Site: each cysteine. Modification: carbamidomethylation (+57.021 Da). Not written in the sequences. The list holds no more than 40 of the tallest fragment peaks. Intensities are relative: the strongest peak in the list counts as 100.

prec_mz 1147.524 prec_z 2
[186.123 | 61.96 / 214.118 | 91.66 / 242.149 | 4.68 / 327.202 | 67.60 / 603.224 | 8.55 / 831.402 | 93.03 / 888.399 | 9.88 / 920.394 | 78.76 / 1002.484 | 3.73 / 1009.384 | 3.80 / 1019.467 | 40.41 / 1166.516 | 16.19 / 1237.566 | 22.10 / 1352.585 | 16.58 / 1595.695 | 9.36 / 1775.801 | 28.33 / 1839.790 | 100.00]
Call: NVLQPM(+15.99)GWDAFGMPAENAAMK [90%]
Elemental formula: C100H152N26O30S3
Calculated monoisotopic mass: 2293.0330 Da
Backbone bonds with an ion: 8 of 20
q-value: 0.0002
Organism: Pseudomonas putida
Measured neutral mass: 2293.033 Da
Explained peaks: 831.402: y8, 1019.467: y10, 1237.566: y12, 1352.585: y13, 1595.695: y15, 1839.790: y17, 920.394: y17++, 214.118: b2, 327.202: b3, 888.399: y17-CH4SO++, 186.123: a2, 242.149: int. LQ, 603.224: int. PM(+15.99)GWD

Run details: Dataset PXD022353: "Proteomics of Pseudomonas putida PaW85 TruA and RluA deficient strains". organism=Pseudomonas putida KT2440. Experimental condition: strain: PaW85 (KT2440 isogenic); material: whole cells; genotype: truA deletion; medium: M9 glucose + casamino acids; time: mid-log phase. The digestion used trypsin. Spectrometer: LTQ Orbitrap XL.